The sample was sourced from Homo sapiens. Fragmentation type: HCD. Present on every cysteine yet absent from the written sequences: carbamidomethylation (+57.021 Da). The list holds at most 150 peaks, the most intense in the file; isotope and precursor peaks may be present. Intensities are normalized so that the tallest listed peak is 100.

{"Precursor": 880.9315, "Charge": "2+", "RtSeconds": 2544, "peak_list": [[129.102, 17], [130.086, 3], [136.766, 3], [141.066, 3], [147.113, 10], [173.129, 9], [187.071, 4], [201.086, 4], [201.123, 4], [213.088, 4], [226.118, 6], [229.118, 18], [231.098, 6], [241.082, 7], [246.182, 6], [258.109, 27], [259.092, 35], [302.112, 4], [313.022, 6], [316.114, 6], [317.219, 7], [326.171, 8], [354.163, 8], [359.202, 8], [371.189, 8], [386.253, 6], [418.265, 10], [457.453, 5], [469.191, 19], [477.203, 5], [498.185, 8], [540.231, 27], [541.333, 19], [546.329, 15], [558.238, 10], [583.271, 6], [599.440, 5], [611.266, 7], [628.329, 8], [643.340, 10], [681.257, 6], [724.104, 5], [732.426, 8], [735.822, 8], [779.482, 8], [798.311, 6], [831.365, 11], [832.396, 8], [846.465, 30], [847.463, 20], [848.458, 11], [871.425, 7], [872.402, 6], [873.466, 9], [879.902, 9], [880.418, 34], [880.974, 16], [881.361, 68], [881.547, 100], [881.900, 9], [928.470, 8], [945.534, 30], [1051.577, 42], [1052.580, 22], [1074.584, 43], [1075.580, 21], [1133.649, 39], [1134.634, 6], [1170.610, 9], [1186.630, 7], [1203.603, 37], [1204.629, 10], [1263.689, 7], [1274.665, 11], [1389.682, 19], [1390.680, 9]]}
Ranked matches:
1) Q(+0.98)EIDAEEVNSVQTAVK 99%
Modified residues: deamidation on Q1
Chemical formula: C73H121N19O31
Theoretical neutral mass: 1759.8476 Da
Intensity explained: 42%
Cleavages seen: 13 of 15
Protein match: Beta-taxilin (TXLNB, Q8N3L3)
Position in protein: 486-501
Measured neutral mass: 1759.848 Da
Fragment assignments: 147.113 (y1), 246.182 (y2), 317.219 (y3), 418.265 (y4), 546.329 (y5), 732.426 (y7), 846.465 (y8), 945.534 (y9), 1074.584 (y10), 1203.603 (y11), 1274.665 (y12), 1389.682 (y13), 259.092 (b2), 558.238 (b5), 129.102 (y1-H2O), 130.086 (y1-NH3), 241.082 (b2-H2O), 354.163 (b3-H2O), 469.191 (b4-H2O), 540.231 (b5-H2O), 798.311 (b7-H2O), 231.098 (a2), 187.071 (int. DA), 201.086 (int. AE), 201.123 (int. ID-CO), 229.118 (int. ID), 316.114 (int. DAE), 847.463 (y8 iso1), 1075.580 (y10 iso1), 1390.680 (y13 iso1)